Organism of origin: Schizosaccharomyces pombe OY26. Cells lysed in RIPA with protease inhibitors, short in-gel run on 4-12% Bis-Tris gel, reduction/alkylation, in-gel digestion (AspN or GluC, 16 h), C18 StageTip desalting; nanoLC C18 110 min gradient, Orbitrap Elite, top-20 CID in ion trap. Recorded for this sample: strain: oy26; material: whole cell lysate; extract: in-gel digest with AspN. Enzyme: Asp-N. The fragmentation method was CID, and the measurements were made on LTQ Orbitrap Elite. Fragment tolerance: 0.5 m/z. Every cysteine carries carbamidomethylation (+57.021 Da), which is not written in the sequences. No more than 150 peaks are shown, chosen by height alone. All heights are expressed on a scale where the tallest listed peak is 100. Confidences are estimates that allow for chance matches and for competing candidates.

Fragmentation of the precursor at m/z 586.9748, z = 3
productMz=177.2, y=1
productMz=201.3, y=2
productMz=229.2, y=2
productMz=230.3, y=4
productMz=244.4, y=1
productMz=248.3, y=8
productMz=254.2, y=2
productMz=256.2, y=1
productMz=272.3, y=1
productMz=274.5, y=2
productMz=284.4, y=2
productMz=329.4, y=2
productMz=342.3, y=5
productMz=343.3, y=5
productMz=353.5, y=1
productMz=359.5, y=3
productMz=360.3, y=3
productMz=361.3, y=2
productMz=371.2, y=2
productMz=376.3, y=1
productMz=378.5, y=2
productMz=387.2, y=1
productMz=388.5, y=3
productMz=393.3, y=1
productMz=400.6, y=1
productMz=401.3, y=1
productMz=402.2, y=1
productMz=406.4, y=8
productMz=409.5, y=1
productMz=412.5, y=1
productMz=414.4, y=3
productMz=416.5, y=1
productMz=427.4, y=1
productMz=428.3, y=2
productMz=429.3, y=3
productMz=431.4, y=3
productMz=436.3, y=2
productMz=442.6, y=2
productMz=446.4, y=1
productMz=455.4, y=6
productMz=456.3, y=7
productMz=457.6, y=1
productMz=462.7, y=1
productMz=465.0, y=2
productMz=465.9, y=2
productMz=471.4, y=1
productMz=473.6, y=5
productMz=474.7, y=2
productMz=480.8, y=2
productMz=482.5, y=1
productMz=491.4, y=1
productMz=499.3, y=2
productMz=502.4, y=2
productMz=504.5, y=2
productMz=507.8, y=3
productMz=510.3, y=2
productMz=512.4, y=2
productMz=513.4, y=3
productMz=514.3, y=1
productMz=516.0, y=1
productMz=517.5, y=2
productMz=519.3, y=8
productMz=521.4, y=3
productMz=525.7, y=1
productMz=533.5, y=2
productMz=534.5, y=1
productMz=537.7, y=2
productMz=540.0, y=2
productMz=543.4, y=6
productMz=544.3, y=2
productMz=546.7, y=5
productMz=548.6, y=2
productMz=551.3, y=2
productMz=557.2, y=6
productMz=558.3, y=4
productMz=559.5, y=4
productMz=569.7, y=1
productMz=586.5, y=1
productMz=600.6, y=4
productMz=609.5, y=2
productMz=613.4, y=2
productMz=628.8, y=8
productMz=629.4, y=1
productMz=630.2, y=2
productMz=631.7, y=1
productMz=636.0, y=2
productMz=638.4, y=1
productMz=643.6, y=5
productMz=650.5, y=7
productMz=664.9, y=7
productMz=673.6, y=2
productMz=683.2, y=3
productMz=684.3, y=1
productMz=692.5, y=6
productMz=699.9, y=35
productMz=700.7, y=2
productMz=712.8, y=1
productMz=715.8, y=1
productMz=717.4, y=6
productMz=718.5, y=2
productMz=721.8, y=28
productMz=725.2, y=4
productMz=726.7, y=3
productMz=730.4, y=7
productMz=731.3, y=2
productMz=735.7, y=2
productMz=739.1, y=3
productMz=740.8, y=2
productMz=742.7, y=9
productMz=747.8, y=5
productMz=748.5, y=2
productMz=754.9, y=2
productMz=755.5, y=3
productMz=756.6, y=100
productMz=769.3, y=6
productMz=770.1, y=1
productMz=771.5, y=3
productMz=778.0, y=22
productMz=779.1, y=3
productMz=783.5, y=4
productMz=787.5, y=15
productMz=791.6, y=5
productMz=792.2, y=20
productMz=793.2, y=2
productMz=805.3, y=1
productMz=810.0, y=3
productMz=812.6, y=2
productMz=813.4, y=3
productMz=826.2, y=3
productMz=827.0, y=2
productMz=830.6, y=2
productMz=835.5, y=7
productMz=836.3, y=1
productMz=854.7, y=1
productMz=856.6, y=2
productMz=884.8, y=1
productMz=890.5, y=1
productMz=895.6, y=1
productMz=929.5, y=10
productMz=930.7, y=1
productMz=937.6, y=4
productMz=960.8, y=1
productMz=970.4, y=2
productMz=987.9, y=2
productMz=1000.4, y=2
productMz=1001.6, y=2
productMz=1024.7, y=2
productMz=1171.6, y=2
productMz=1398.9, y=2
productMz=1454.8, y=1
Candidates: {"DALNESLGEIEKVLASA": "99%"}
Modified residues: none | Calculated mass: 1757.9047 Da | Precursor error: -1.2 ppm | Matched intensity: 45% | Backbone bonds with an ion: 10 of 16 | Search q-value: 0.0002 | Measured neutral mass: 1757.903 Da | Order taken from the database: D1-L3, S6-E9, E11-K12
Peak labels: y3-H2O = 230.3, y3 = 248.3, b4 = 414.4, b5 = 543.4, b5 M+1 = 544.3, b6-NH3 = 613.4, b12^2 = 650.5, b13^2 = 699.9, y7 = 717.4, y7 M+1 = 718.5, y14-H2O^2 or y14-NH3^2 = 721.8, y14^2 = 730.4, b14^2 = 756.6, y15-H2O^2 = 778.0, b15^2 = 792.2, b16^2 = 835.5, b9 = 929.5, b9 M+1 = 930.7, b13 = 1398.9